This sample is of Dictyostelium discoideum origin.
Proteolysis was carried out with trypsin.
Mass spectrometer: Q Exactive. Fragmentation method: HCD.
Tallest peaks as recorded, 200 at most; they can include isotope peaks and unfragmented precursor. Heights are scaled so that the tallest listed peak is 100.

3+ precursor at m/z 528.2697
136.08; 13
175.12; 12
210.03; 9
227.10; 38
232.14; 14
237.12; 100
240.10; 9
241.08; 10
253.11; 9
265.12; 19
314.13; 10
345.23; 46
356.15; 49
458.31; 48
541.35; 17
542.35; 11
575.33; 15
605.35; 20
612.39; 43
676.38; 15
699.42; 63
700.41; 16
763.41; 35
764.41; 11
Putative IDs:
1. TYSPEEISAM(+15.99)ILGR, probability 99%
Modifications: oxidation on M10; Elemental formula: C68H111N17O24S; Monoisotopic mass: 1581.7709 Da; Precursor error: +10.4 ppm; Matched intensity: 89%; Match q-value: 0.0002; Taxon: Dictyostelium discoideum; Observed mass: 1581.787 Da; Residues the ladder does not order: T1-Y2, S3-I7
Peak annotations:
* 237.12 = a2
* 699.42 = y7-CH4SO
* 356.15 = int. PEE
* 458.31 = y4
* 345.23 = y3
* 612.39 = y6-CH4SO
* 227.10 = int. PE
* 763.41 = y7
* 605.35 = y5
* 265.12 = b2
* 541.35 = y5-CH4SO
* 676.38 = y6
* 232.14 = y2
* 136.08 = Imm-Y
* 175.12 = y1
* 764.41 = y7 M+1
* 542.35 = y5-CH4SO M+1
* 314.13 = int. SPE